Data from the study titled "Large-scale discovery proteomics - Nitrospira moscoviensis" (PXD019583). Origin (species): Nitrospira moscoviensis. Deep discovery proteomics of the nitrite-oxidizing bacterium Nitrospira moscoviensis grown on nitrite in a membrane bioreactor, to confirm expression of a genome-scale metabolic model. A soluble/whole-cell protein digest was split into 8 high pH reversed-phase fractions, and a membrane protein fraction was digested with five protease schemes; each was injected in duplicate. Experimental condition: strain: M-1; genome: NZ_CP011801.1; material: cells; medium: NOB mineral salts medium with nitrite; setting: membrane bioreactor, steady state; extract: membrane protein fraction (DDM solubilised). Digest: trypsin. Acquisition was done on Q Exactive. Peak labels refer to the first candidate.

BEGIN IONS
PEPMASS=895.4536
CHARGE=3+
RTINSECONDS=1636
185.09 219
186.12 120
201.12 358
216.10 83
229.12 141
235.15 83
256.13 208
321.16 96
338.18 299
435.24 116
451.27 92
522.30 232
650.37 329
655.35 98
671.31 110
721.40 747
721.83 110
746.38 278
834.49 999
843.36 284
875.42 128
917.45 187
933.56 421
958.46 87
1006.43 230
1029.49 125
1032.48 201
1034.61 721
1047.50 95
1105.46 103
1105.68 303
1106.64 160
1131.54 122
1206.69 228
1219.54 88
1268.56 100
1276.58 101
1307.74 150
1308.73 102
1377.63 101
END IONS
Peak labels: 338.18: y2 +YR | 451.27: y3 +I | 522.30: y4 +A | 650.37: y5 +Q | 721.40: y6 +A | 834.49: y7 +L | 933.56: y8 +V | 1034.61: y9 +T | 1206.69: y11 +TA | 1307.74: y12 +T | 229.12: b2 +EV | 875.42: b8 | 1047.50: b10 +TA | 1219.54: b12 +GD | 1276.58: b13 +G | 1377.63: b14 +T | 321.16: y2-NH3 | 655.35: b6-H2O | 958.46: b9-H2O | 1029.49: b10-H2O | 201.12: a2
Match: EVASK(cam)TSDTAGDGTTTATVLAQAIYR
Confidence: uncertain
Other candidates: (cam)-EVASKTSDTAGDGTTTATVLAQAIYR (outside chance)
Precursor neutral mass: 2683.339 Da